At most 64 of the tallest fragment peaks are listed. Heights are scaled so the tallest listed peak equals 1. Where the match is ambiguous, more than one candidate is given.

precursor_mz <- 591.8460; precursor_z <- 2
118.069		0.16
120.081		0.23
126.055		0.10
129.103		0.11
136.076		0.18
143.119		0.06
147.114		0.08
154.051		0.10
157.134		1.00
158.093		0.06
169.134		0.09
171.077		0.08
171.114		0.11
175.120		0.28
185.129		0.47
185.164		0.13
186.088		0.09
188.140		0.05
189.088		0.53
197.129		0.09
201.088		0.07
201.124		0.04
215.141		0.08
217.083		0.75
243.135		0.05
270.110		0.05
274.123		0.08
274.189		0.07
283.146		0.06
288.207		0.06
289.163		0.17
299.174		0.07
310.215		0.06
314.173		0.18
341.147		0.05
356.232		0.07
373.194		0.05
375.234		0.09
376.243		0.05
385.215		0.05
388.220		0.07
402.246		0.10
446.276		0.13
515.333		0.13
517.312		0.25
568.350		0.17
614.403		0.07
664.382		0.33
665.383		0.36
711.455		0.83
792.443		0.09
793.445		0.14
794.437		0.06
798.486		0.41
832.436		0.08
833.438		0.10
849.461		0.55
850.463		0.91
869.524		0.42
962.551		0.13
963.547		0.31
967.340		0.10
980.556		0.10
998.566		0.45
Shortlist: {"AIEASPVLIGGR": "high, 99%"}
PTMs: none; Theoretical neutral mass: 1181.6768 Da; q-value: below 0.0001; Neutral mass: 1181.677 Da
Fragment ions: 175.120: y1 +R, 289.163: y3 +GG, 402.246: y4 +I, 515.333: y5 +L, 614.403: y6 +V, 711.455: y7 +P, 356.232: y7++, 798.486: y8 +S, 869.524: y9 +A, 998.566: y10 +E, 185.129: b2 +AI, 314.173: b3 +E, 158.093: y1-NH3, 980.556: y10-H2O, 157.134: a2, 310.215: int. PVL

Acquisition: Cleavage enzyme: trypsin. Fragmentation | HCD.